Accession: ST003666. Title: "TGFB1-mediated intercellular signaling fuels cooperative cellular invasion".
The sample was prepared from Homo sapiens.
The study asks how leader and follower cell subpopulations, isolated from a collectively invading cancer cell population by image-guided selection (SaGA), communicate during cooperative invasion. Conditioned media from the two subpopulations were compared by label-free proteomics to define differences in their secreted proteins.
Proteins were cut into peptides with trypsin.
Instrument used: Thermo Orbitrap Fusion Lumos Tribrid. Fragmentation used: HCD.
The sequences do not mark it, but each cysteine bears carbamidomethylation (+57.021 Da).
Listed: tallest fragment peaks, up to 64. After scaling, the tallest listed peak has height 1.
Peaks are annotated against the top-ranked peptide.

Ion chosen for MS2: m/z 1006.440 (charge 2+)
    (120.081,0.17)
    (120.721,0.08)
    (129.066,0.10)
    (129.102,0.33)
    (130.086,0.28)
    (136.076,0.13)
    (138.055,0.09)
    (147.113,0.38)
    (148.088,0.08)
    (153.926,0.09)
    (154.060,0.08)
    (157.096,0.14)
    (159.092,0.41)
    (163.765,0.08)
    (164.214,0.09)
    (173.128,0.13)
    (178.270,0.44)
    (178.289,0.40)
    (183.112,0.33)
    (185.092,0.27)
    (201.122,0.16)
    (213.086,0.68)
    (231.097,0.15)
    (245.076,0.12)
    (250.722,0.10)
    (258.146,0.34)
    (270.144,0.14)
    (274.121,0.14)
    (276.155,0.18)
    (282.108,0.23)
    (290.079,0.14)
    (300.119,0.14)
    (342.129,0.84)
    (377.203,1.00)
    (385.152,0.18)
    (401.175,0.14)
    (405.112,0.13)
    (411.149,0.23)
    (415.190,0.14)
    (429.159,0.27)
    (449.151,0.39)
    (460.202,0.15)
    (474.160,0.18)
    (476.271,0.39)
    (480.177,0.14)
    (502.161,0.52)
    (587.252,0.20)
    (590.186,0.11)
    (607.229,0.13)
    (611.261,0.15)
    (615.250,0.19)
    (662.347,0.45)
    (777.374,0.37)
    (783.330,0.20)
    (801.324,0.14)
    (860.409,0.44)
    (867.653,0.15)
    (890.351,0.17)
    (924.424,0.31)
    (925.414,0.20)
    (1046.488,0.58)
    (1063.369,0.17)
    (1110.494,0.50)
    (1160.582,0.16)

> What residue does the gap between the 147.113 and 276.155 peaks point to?
The separation is 129.042, consistent with glutamate (E) at residue mass 129.043.

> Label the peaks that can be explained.
129.102 (y_1-H2O+), 130.086 (y_1-NH3+), 147.113 (y_1+), 159.092 (W immonium), 173.128 (a_2+), 183.112 (b_2-H2O+), 201.122 (b_2+), 258.146 (y_2-H2O+), 270.144 (b_3-H2O+), 276.155 (y_2+), 282.108 (int(SPD-H2O)), 300.119 (int(SPD)), 342.129 (int(PDE)), 377.203 (y_3+), 429.159 (int(SPDE)), 449.151 (int(WM(+15.99)D)), 460.202 (int(CLW)), 476.271 (y_4+), 502.161 (int(PDEC)), 611.261 (b_6-H2O+), 662.347 (y_5+), 777.374 (y_6+), 801.324 (int(PDECLW)), 860.409 (y_7-CH4SO+), 924.424 (y_7+), 1046.488 (y_8-CH4SO+), 1110.494 (y_8+)

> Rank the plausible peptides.
#1 ISSPDECLWM(+15.99)DWVTEK (99%)